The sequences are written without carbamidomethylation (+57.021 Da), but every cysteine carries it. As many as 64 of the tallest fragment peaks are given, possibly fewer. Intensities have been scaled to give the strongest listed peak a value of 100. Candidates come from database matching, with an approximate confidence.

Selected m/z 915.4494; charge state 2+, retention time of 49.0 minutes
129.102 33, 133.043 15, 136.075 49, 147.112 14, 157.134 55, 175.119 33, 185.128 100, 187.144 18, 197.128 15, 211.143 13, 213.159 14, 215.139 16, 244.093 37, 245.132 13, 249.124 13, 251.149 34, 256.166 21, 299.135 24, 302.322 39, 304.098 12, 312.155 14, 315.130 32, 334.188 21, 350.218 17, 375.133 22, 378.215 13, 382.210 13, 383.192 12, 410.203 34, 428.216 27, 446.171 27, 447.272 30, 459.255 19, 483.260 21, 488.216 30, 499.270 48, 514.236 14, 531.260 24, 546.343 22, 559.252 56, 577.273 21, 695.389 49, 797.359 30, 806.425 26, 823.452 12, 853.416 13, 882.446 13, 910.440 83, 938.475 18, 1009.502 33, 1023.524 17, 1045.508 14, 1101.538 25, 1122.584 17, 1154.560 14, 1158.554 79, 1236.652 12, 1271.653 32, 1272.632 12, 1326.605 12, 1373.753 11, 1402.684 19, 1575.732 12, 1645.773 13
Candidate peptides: {"IAAGDMLGYDQPVHIVM": "very strong"}
Chemical formula: C81H128N20O24S2
Calculated monoisotopic mass: 1828.8852 Da
Explained intensity: 59%
Bond coverage: 11 of 16
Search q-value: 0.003
Taxon: Giardia duodenalis
Measured neutral mass: 1828.884 Da
Residues the ladder does not order: I1-A2, G4-D5, P12-V13, H14-I15, V16-M17
Peak assignments: 185.128 b2 | 1158.554 y10 | 559.252 b6 | 157.134 a2 | 695.389 y6 | 136.075 imm(Y) | 499.270 y4 | 244.093 internal-DQ | 251.149 internal-HI | 410.203 b5-H2O | 315.130 internal-AAGD | 1271.653 y11 | 447.272 internal-PVHI | 428.216 b5 | 806.425 y7-NH3 | 1101.538 y9 | 531.260 a6 | 546.343 internal-PVHIV | 375.133 internal-AGDM | 256.166 b3 | 334.188 internal-PVH | 1402.684 y12 | 938.475 y8 | 350.218 internal-VHI | 197.128 internal-PV | 213.159 internal-IV | 1645.773 y15 | 249.124 y2 | 245.132 internal-ML | 304.098 internal-GDM | 823.452 y7

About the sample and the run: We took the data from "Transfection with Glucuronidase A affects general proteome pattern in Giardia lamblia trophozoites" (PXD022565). Source organism: Giardia duodenalis assemblage B. Experimental condition: strain: WBC6; material: trophozoites; genotype: wild type (untransfected); medium: modified TYI-S-33. Proteins were proteolysed with trypsin. Precursors were fragmented using HCD; instrument: Q Exactive HF.